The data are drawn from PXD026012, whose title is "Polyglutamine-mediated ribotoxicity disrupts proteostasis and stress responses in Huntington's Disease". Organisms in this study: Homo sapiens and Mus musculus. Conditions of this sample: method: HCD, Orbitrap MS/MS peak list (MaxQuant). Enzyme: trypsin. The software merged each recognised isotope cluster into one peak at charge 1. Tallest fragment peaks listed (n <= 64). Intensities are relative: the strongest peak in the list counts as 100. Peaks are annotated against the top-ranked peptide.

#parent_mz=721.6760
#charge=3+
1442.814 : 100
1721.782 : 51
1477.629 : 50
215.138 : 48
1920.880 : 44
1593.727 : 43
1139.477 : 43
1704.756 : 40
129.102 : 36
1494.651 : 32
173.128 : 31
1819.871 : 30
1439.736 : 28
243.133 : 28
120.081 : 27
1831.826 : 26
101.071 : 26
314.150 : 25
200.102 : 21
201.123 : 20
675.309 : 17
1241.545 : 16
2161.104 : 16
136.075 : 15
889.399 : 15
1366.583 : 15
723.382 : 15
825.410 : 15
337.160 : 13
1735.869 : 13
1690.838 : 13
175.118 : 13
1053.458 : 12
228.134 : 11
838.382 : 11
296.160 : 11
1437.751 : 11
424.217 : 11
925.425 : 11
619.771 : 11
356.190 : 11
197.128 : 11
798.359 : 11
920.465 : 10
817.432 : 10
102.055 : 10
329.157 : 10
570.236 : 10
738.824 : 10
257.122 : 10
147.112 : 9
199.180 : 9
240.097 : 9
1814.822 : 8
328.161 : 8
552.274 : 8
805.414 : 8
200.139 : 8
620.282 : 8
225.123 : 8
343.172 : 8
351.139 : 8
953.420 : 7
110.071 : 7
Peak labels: none
Best candidate: unknown
Precursor neutral mass: 2162.006 Da